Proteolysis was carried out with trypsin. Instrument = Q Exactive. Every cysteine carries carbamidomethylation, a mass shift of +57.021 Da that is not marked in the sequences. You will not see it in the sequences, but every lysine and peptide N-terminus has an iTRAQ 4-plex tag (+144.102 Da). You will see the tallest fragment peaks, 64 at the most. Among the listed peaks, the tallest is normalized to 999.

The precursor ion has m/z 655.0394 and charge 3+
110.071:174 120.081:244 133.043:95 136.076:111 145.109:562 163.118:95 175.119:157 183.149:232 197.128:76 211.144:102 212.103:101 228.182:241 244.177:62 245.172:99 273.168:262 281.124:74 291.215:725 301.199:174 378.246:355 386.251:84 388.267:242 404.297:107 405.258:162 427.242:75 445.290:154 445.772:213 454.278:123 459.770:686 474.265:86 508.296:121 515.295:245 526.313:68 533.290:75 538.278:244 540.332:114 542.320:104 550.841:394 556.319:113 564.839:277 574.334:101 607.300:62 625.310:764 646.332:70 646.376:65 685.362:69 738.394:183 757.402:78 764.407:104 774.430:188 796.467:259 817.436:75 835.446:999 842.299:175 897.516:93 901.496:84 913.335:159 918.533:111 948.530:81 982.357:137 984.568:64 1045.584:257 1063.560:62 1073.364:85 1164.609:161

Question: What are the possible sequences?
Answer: QLEMKPLPISCSK (secure)

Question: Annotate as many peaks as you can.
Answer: 133.04: Imm-C(cam), 145.11: intact tag, 183.15: int(PL-CO), 211.14: int(PL), 245.17: a1, 273.17: b1, 291.22: y1, 378.25: y2, 386.25: b2, 459.77: b5++, 508.30: b6++, 515.30: b3, 533.29: int(EMK), 538.28: y3, 564.84: b7++, 607.30: y4-H2O, 625.31: y4, 646.33: b4, 646.38: int(LEMK), 738.39: y5, 817.44: y6-H2O, 835.45: y6, 918.53: b5, 948.53: y7, 1045.58: y8